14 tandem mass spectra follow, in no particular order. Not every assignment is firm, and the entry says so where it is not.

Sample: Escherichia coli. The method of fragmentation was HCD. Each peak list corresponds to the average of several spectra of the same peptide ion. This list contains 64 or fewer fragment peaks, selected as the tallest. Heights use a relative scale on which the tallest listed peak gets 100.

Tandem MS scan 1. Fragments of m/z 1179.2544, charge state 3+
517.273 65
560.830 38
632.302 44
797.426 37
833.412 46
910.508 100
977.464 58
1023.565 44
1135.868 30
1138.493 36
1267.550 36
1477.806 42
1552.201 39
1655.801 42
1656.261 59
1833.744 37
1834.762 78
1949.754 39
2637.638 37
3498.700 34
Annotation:
517.273  y4
632.302  y5
1023.565  b9
1138.493  y10
1267.550  y11
1834.762  y16
Putative IDs:
1. LIPITSQNRIPLLQNGTFDFEC[Carbamidomethyl]GSTTN[Deamidated]NVER | toss-up
2. LIPITSQNRIPLLQN[Deamidated]GTFDFEC[Carbamidomethyl]GSTTNNVER | long shot
The doubt is over which residue is modified.

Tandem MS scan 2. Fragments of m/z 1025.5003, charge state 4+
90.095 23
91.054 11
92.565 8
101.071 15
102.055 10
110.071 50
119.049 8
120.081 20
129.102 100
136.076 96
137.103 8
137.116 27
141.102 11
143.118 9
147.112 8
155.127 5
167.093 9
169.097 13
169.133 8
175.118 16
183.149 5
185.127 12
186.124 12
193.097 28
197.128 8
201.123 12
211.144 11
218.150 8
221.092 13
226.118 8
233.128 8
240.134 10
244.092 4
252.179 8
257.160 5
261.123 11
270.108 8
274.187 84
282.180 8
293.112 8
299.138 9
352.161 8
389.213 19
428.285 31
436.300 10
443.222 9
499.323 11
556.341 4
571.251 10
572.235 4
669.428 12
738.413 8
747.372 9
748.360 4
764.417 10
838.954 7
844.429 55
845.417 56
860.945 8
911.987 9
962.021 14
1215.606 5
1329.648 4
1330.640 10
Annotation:
101.071  immonium Q
102.055  immonium E
110.071  immonium H
120.081  immonium F
136.076  immonium Y
175.118  y1
257.160  y2-NH3
274.187  y2
352.161  int. HVD
389.213  y3
499.323  b4
572.235  int. PPFN[Deamidated]D
748.360  y6
845.417  y7
1215.606  y10
1330.640  y11
Putative IDs:
1. LKKEIPDEVHVDPYLC[Carbamidomethyl]TYYYEIN[Deamidated]NQKPPFN[Deamidated]DVR | toss-up
2. LKKEIPDEVHVDPYLC[Carbamidomethyl]TYYYEIN[Deamidated]N[Deamidated]QKPPFNDVR | long shot
3. LKKEIPDEVHVDPYLC[Carbamidomethyl]TYYYEINN[Deamidated]QKPPFN[Deamidated]DVR | long shot
The doubt is over which residue is modified.

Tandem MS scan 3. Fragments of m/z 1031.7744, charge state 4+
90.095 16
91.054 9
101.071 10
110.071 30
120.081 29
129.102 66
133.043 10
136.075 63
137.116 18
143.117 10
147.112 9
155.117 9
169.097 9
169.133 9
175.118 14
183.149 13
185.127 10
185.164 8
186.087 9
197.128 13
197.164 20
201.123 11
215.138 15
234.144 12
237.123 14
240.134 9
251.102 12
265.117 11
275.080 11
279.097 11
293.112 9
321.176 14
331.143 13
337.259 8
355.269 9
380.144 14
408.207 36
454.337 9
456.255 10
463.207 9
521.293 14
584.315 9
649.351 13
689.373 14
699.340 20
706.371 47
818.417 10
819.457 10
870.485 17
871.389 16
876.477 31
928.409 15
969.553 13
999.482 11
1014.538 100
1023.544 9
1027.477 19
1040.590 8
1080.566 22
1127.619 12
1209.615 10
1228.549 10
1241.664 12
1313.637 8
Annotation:
101.071  immonium Q
110.071  immonium H
133.043  immonium C(cam)
169.133  b3-H2O(2+)
175.118  y1
186.087  int. GGA
275.080  int. C[Carbamidomethyl]GG
331.143  int. VAC[Carbamidomethyl]
337.259  b3-H2O
355.269  b3
454.337  b4
463.207  y3
689.373  y5
818.417  y6
870.485  b9
969.553  b10
1014.538  y8
1040.590  b11
1127.619  y9
1241.664  y10
Putative IDs:
1. KIIVAC[Carbamidomethyl]GGAVATSTMAAEEIKELC[Carbamidomethyl]QNHNIPVELIQC[Carbamidomethyl]R | very likely

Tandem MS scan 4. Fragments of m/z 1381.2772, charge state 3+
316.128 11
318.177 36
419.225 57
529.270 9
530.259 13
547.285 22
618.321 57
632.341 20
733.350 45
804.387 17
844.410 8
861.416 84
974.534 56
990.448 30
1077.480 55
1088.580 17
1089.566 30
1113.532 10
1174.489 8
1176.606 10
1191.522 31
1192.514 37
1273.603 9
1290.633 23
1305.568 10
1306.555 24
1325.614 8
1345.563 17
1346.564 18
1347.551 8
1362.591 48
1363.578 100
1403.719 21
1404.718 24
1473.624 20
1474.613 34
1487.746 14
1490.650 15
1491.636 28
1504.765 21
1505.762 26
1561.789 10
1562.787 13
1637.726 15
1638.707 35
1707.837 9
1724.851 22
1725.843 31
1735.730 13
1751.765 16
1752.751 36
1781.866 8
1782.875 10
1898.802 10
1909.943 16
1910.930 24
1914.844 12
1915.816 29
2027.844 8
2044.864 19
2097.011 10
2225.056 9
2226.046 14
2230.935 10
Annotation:
316.128  int. WE
318.177  b3
419.225  y4
529.270  y5-H2O
530.259  y5-NH3
547.285  y5
618.321  y6
632.341  b6
733.350  y7
804.387  y8
844.410  b8-NH3
974.534  b9
990.448  y10
1077.480  y11
1089.566  b10
1113.532  b20(2+)
1174.489  y12-NH3
1176.606  b11
1191.522  y12
1192.514  y12 isotope
1273.603  b12-H2O
1306.555  y13
1345.563  y14-H2O
1346.564  y14-NH3
1347.551  y14-NH3 isotope
1363.578  y14
1404.718  b13
1473.624  y15-H2O
1474.613  y15-NH3
1487.746  b14-H2O
1491.636  y15
1505.762  b14
1562.787  b15
1638.707  y16
1707.837  b16-H2O
1725.843  b16
1735.730  y17-H2O
1782.875  b17
1898.802  y18-H2O
1910.930  b18
2027.844  y19-H2O
2097.011  b19
2226.046  b20
Putative IDs:
1. LGFKGETQIN[Deamidated]SDLTGYGQWEYN[Deamidated]FQGN[Deamidated]NSEGADAQTGNK | toss-up
2. LGFKGETQIN[Deamidated]SDLTGYGQWEYN[Deamidated]FQGNN[Deamidated]SEGADAQTGNK | toss-up
The doubt is over which residue is modified.

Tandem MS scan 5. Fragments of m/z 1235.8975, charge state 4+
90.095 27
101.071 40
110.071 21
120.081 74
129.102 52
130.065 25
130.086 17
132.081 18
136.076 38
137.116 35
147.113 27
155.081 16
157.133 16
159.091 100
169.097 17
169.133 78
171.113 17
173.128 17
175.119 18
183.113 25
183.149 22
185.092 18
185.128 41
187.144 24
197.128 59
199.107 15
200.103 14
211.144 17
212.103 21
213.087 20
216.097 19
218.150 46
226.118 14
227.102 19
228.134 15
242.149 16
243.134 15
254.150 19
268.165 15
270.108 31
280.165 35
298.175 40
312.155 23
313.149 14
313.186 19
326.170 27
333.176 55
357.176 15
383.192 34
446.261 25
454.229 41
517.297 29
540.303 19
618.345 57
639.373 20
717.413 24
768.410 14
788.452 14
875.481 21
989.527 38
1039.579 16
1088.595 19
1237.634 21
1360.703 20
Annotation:
101.071  immonium Q
110.071  immonium H
120.081  immonium F
129.102  y1-H2O
130.086  y1-NH3
147.113  y1
159.091  immonium W
218.150  y2
298.175  a3
312.155  int. DPV
326.170  b3
333.176  y3
446.261  y4
517.297  y5
540.303  b10-NH3(2+)
618.345  y6
639.373  b6
717.413  y7
768.410  b7
788.452  y8
875.481  y9
989.527  y10
1088.595  y11
1360.703  y14
Putative IDs:
1. LDPVTLEVTKAIHN[Deamidated]DLKPFGATINNTTQTLWFGNTVNSAVTAIDAK | long shot
2. LDPVTLEVTKAIHNDLKPFGATINN[Deamidated]TTQTLWFGNTVNSAVTAIDAK | long shot
3. LDPVTLEVTKAIHNDLKPFGATIN[Deamidated]NTTQTLWFGNTVNSAVTAIDAK | long shot
The doubt is over which residue is modified.

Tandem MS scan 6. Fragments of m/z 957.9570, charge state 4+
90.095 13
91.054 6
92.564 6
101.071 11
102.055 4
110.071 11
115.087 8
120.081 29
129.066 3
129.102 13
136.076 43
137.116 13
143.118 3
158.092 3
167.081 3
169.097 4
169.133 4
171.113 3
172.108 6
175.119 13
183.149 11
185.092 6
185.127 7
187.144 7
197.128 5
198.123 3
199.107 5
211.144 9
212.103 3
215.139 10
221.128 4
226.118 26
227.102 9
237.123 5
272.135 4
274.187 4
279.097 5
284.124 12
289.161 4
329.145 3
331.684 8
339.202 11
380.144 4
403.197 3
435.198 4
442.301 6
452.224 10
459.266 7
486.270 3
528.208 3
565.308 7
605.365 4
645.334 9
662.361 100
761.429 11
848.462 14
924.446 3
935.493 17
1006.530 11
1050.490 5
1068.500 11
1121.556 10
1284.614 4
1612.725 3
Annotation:
101.071  immonium Q
102.055  immonium E
120.081  immonium F
136.076  immonium Y
158.092  y1-NH3
167.081  int. SP-H2O
169.133  int. VP-CO
175.119  y1
183.149  int. PL-CO
185.092  int. SP
187.144  int. TL-CO
197.128  int. VP
198.123  int. PQ-CO
199.107  int. PE-CO
211.144  int. PL
212.103  int. NP
215.139  int. TL
226.118  int. PQ
227.102  int. PE
272.135  y2-NH3
279.097  int. YD
284.124  int. PEG
289.161  y2
331.684  y5(2+)
339.202  int. PQL
380.144  int. TYD
435.198  y3-NH3
442.301  b4
452.224  y3
486.270  int. PQLF
565.308  y4
605.365  b5
645.334  y5-NH3
662.361  y5
761.429  y6
848.462  y7
924.446  b8
935.493  y8
1006.530  y9
1050.490  b10-H2O
1068.500  b10
1121.556  y10
1284.614  y11
1612.725  b15
Putative IDs:
1. KTLVYCSEGSPEGFNPQLFTSGTTYDASSVPLYNR | very likely

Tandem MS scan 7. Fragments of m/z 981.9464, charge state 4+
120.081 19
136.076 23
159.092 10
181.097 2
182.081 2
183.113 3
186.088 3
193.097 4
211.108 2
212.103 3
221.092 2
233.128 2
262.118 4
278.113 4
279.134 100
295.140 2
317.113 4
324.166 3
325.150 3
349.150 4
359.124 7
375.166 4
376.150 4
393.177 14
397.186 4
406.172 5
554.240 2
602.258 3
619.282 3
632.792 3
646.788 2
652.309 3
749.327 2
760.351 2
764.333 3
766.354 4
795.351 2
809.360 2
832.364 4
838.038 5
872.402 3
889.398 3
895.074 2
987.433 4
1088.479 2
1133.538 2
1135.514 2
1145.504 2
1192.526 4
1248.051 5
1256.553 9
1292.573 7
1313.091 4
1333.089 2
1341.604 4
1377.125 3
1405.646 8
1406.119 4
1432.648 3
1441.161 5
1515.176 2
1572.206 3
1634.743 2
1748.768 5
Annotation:
120.081  immonium F
136.076  immonium Y
159.092  immonium W
182.081  y1
186.088  int. GAG
193.097  int. GY-CO
212.103  int. NP
221.092  int. GY
262.118  int. FGG
278.113  int. GGY
279.134  y2
349.150  int. GYQ
375.166  y3-H2O
376.150  y3-NH3
393.177  y3
406.172  int. GGYQ
646.788  b11(2+)
760.351  b13(2+)
795.351  b21(3+)
838.038  b22(3+)
872.402  b7
987.433  b8
1088.479  b9
1145.504  b10
1192.526  b21(2+)
1256.553  b22(2+)
1292.573  b11
1313.091  b23(2+)
1333.089  b24-NH3(2+)
1341.604  b24(2+)
1377.125  b25(2+)
1405.646  b12
1432.648  b27-NH3(2+)
1441.161  b27(2+)
1748.768  b15
Putative IDs:
1. LGWSQYHDTGFINNN[Deamidated]GPTHENQLGAGAFGGYQVNPY | likely
2. LGWSQYHDTGFINN[Deamidated]NGPTHENQLGAGAFGGYQVNPY | long shot
3. LGWSQYHDTGFIN[Deamidated]NNGPTHENQLGAGAFGGYQVNPY | long shot
The doubt is over which residue is modified.

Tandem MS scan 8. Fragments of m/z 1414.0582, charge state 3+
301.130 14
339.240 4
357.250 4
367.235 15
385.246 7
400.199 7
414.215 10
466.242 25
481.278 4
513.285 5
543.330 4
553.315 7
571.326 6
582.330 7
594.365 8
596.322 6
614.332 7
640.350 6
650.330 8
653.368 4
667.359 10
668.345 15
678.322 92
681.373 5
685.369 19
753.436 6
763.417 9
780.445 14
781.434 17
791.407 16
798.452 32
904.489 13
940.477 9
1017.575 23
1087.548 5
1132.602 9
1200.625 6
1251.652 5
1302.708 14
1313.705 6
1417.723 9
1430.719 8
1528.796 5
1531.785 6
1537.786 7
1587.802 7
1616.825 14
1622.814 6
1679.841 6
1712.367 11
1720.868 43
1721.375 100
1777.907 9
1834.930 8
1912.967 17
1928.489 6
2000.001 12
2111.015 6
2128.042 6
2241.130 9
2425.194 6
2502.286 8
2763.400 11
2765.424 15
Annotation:
301.130  int. WN
357.250  a4
367.235  b4-H2O
385.246  b4
400.199  int. VWN
414.215  int. WNI
466.242  y3
513.285  int. VWNI
543.330  a5
553.315  b5-H2O
571.326  b5
667.359  b6-H2O
668.345  b6-NH3
678.322  y5
685.369  b6
780.445  b7-H2O
781.434  b7-NH3
791.407  y6
798.452  b7
904.489  y7
1017.575  y8
1132.602  y9
1251.652  y21(2+)
1302.708  y11
1430.719  y25(2+)
1679.841  y14
1928.489  y34(2+)
2111.015  y18-H2O
2502.286  y21
Putative IDs:
1. LATVWNIPVATN[Deamidated]VATADFIIQSPHFN[Deamidated]DAVDILIPDYQR | likely
2. LATVWNIPVATN[Deamidated]VATADFIIQ[Deamidated]SPHFNDAVDILIPDYQR | long shot
3. LATVWN[Deamidated]IPVATN[Deamidated]VATADFIIQSPHFNDAVDILIPDYQR | long shot
The doubt is over which residue is modified.

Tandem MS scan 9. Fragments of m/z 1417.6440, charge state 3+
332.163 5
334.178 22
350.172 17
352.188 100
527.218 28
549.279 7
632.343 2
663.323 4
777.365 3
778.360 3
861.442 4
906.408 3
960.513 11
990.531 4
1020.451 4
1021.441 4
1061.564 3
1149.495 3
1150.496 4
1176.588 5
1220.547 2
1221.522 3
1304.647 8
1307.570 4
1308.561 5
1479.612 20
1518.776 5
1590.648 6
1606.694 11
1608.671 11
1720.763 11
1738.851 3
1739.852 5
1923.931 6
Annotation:
332.163  y5(2+)
549.279  y4
632.343  b6
663.323  y5
777.365  y6
778.360  y6 isotope
861.442  b8
906.408  y7
960.513  b9
1021.441  y8
1061.564  b10
1150.496  y9
1176.588  b11
1221.522  y10
1304.647  b12
1308.561  y11
1518.776  b14
1590.648  y14-H2O
1608.671  y14
1738.851  b16
1739.852  b16 isotope
1923.931  b18
Putative IDs:
1. LGFKGETQVTDQLTGYGQWEYQIQGN[Deamidated]SAEN[Deamidated]ENNSWTR | likely
2. LGFKGETQVTDQLTGYGQWEYQIQ[Deamidated]GN[Deamidated]SAENENNSWTR | long shot
3. LGFKGETQVTDQLTGYGQWEYQ[Deamidated]IQGN[Deamidated]SAENENNSWTR | long shot
The doubt is over which residue is modified.

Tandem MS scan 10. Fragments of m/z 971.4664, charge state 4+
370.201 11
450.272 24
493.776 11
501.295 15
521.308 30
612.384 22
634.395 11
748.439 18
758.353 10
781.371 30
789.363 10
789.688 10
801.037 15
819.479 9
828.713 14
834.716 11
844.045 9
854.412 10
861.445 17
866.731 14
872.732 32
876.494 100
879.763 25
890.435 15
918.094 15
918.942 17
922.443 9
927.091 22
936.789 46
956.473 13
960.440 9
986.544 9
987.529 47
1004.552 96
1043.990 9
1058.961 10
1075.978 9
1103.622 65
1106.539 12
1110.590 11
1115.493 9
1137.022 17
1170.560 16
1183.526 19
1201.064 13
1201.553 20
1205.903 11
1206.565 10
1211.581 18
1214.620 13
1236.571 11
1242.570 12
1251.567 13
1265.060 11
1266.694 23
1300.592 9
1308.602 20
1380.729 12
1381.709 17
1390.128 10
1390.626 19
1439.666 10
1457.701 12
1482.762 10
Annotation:
370.201  b3-H2O
450.272  y4
501.295  b4
521.308  y5
634.395  y6
748.439  y7
758.353  b20(3+)
801.037  b21(3+)
819.479  y8
834.716  b22(3+)
876.494  y9
890.435  y17-NH3(2+)
922.443  b15(2+)
960.440  b25(3+)
987.529  y10-NH3
1004.552  y10
1043.990  b18(2+)
1103.622  y11
1110.590  b9
1137.022  b20(2+)
1201.064  b21(2+)
1201.553  b21(2+) isotope
1211.581  y33(3+)
1242.570  b22-H2O(2+)
1251.567  b22(2+)
1266.694  y12
1300.592  b23-NH3(2+)
1381.709  y13
1390.626  b24(2+)
1482.762  y14
Putative IDs:
1. LHHIMLDIHHAC[Carbamidomethyl]VEHGGEGEQTN[Deamidated]YVQGANIAGFVK | near certain

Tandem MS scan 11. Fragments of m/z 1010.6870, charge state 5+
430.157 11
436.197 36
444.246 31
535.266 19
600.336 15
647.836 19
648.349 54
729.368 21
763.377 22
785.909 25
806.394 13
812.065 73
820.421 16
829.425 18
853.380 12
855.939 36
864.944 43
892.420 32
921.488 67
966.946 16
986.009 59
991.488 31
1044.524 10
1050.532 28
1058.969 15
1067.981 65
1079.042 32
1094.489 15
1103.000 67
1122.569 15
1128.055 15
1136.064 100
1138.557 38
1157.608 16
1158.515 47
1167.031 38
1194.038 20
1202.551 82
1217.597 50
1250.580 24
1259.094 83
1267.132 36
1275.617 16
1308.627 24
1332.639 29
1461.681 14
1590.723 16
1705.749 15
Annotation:
430.157  int. EEGN
436.197  y3
444.246  b4
535.266  y4
600.336  b6
647.836  b12(2+)
648.349  y5
729.368  b13(2+)
763.377  y6
785.909  b14(2+)
812.065  b22(3+)
820.421  b15-H2O(2+)
829.425  b15(2+)
853.380  y14(2+)
855.939  b16-H2O(2+)
864.944  b16(2+)
892.420  y7
921.488  b17(2+)
966.946  y16(2+)
986.009  b18(2+)
991.488  y8
1044.524  b10
1050.532  b19(2+)
1058.969  y18-NH3(2+)
1079.042  b20(2+)
1094.489  y19-NH3(2+)
1103.000  y19(2+)
1136.064  b21(2+)
1138.557  y9
1157.608  b11
1158.515  y20-NH3(2+)
1167.031  y20(2+)
1194.038  y21-NH3(2+)
1202.551  y21(2+)
1217.597  b22(2+)
1250.580  y22-NH3(2+)
1259.094  y22(2+)
1267.132  b23(2+)
1275.617  y10
1308.627  y23(2+)
1332.639  y11
1461.681  y12
1590.723  y13
1705.749  y14
Putative IDs:
1. KVTDGVVTDEIHYLSAIEEGNYVIAQANSNLDEEGHFVEDLVTC[Carbamidomethyl]R | near certain

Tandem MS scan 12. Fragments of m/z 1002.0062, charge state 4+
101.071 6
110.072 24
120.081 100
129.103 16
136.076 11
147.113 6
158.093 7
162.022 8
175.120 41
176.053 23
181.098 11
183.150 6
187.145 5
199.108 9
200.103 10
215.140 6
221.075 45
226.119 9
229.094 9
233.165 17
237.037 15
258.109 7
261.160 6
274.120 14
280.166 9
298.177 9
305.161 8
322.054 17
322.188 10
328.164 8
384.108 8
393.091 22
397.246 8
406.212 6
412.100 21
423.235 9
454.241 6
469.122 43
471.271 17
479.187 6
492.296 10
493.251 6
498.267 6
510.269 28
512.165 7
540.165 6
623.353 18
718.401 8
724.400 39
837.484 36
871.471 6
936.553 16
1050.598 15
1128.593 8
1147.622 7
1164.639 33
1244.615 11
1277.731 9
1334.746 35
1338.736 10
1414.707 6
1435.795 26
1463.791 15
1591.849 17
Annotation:
101.071  immonium Q
110.072  immonium H
120.081  immonium F
136.076  immonium Y
158.093  y1-NH3
175.120  y1
233.165  a2
261.160  b2
280.166  int. PTV-H2O
298.177  int. PTV
397.246  int. PTVV
454.241  y4-NH3
471.271  y4
479.187  int. PDEH
718.401  y14(2+)
871.471  y8
1128.593  y11
1338.736  y13
1435.795  y14
Putative IDs:
1. LFNN[Deamidated]KPDEHLDYSN[Deamidated]IPTVVFSHPPIGTVGLTEPQAR | long shot
2. LFN[Deamidated]NKPDEHLDYSN[Deamidated]IPTVVFSHPPIGTVGLTEPQAR | long shot
3. LFN[Deamidated]N[Deamidated]KPDEHLDYSNIPTVVFSHPPIGTVGLTEPQAR | long shot
The doubt is over which residue is modified.

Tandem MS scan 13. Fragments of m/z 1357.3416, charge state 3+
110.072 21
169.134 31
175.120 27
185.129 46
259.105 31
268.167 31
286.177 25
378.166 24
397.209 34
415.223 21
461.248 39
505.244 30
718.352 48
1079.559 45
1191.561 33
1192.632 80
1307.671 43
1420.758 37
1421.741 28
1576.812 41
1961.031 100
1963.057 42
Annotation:
110.072  immonium H
175.120  y1
185.129  b2
259.105  int. SGN
268.167  b3-H2O
286.177  b3
378.166  int. TEF
397.209  b4-H2O
415.223  b4
461.248  y4
718.352  y6
1079.559  y9
1192.632  y10
1307.671  y11
1420.758  y12
1421.741  y12 isotope
1961.031  y17
Putative IDs:
1. LATEFSGNVPVLNAGDGSN[Deamidated]QHPTQTLLDLFTIQETQGR | long shot
2. LATEFSGNVPVLN[Deamidated]AGDGSNQHPTQTLLDLFTIQETQGR | long shot
3. LATEFSGN[Deamidated]VPVLNAGDGSNQHPTQTLLDLFTIQETQGR | long shot
The doubt is over which residue is modified.

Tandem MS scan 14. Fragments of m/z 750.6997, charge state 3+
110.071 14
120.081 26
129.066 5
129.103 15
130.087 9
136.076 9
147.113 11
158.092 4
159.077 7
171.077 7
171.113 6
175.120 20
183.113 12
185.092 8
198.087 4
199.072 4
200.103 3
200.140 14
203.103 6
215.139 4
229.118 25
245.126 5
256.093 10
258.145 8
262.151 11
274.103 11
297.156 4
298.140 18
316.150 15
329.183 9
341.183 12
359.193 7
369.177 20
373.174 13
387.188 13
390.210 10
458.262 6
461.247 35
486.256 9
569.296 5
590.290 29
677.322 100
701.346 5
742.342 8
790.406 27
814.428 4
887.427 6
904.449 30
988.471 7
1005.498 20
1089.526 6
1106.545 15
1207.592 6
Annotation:
158.092  y1-NH3
159.077  int. SA
171.113  int. AV
175.120  y1
185.092  int. TT-H2O
200.103  int. AQ
203.103  int. TT
229.118  b2
245.126  y2-NH3
256.093  int. DSA-H2O
258.145  int. SAV
262.151  y2
274.103  int. DSA
298.140  b3-H2O
316.150  b3
329.183  int. TNL
359.193  a4
369.177  b4-H2O
373.174  int. DSAV
387.188  b4
390.210  y3
458.262  a5
461.247  y4
486.256  b5
569.296  b6-H2O
590.290  y5
677.322  y6
701.346  b7
790.406  y7
814.428  b8
887.427  y8-NH3
904.449  y8
988.471  y9-NH3
1005.498  y9
1089.526  y10-NH3
1106.545  y10
1207.592  y11
Putative IDs:
1. LDSAVTNLN[Deamidated]NTTTNLSEAQSR | toss-up
2. LDSAVTNLNN[Deamidated]TTTNLSEAQSR | toss-up
The doubt is over which residue is modified.